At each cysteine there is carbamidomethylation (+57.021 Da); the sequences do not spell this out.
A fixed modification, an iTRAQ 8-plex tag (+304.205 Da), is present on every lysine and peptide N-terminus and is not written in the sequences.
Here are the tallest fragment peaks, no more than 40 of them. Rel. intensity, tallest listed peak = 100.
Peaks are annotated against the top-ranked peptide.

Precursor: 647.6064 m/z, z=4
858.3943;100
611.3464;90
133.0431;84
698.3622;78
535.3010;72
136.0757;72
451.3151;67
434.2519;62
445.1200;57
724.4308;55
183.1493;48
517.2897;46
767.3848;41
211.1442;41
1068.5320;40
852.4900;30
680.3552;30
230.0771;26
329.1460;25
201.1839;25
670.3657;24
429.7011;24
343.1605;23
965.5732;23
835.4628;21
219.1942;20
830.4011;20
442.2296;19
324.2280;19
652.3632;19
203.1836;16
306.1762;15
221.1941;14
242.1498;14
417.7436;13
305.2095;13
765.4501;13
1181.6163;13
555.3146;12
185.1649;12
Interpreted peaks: 858.3943 = b4; 611.3464 = y2; 133.0431 = imm(C(cam)); 698.3622 = b3; 535.3010 = b2; 136.0757 = imm(Y); 451.3151 = y1; 434.2519 = b1; 724.4308 = y3; 183.1493 = PL-CO internal; 517.2897 = b2-H2O; 211.1442 = PL internal; 1068.5320 = b6; 852.4900 = y4; 680.3552 = b3-H2O; 230.0771 = DN internal; 329.1460 = VDN internal; 670.3657 = a3; 343.1605 = DNL internal; 965.5732 = y5; 835.4628 = y4-NH3; 830.4011 = a4; 442.2296 = IVDN internal; 324.2280 = PLI internal; 652.3632 = PLIVDN internal; 306.1762 = y2^2; 242.1498 = LQ internal; 305.2095 = cleaved tag; 1181.6163 = b7
Leading candidate: ETYCPLIVDNLLQLCK
Match confidence: 0.99
Modified residues: only the fixed ones
Formula: C101[13C]14H191N27[15N]2O33S2
Explained intensity: 83%
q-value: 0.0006
Source protein: Large ribosomal subunit protein mL37 (Mrpl37, Q6AXT0)
Location: 174-189
Neutral mass: 2586.396 Da
Residues the ladder does not order: P5-L6, V8-L11

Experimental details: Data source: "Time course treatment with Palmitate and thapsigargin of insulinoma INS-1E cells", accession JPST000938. The sample material stems from Rattus rattus. Conditions of this sample: material: INS-1E insulinoma cells; strain: INS-1E. Digestion was done with trypsin. Acquisition details: instrument LTQ Orbitrap Velos, fragmentation HCD.